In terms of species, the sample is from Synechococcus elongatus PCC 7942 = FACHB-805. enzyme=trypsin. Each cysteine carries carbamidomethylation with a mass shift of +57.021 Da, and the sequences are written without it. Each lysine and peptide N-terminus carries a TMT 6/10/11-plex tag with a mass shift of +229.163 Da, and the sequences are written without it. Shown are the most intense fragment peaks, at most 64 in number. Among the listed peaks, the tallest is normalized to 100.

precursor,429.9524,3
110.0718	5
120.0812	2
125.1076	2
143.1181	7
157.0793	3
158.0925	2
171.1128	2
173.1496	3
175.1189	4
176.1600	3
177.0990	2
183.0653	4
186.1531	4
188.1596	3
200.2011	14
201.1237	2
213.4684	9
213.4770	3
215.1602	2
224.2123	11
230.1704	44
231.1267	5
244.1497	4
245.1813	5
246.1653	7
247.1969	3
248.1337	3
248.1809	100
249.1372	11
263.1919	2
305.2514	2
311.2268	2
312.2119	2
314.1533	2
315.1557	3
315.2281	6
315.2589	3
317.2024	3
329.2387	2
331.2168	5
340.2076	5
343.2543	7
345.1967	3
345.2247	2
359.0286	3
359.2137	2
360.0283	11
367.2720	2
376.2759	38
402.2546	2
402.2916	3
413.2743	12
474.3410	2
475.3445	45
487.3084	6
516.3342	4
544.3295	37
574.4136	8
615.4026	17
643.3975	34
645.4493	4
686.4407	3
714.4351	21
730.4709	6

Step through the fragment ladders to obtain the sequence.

The neutral mass calculated from the precursor m/z 429.9524 and charge 3+ is 1286.835 Da.

y-ion ladder, read starting at the C-terminus, from H2O plus a proton (19.018):
y1 376.2759: +357.2581 = K(+229.16)
y2 475.3445: +99.0686 = V
y3 574.4136: +99.0691 = V
y4 645.4493: +71.0357 = A
What remains between the final y ion and the whole peptide (MH+)? 642.39 = an unread stretch

b series (read from the N-terminus; start 1.007, a proton):
b1 343.2543: +342.2470 = L/I with the terminal +229.16
b3 487.3084: +144.0541 = a gap (could be G + S, in either order)
b4 544.3295: +57.0211 = G
b5 643.3975: +99.0680 = V
b6 714.4351: +71.0376 = A
Step from the final b ion to the whole peptide (MH+ - H2O): 555.40 = an unread stretch

That gives L[144.0541]GVAVVK; these steps do not settle the rest. L is written for L/I.

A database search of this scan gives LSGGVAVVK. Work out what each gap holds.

The gap of 144.0541 is SG, calculated 144.053.
The peptide's calculated mass is 1286.833 Da.

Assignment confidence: high
Annotated peaks:
475.3445  y2
230.1704  intact tag
376.2759  y1
544.3295  b4
643.3975  b5
714.4351  b6
615.4026  a5
574.4136  y3
343.2543  b1
487.3084  b3
516.3342  a4
645.4493  y4
315.2589  a1
402.2916  a2
686.4407  a6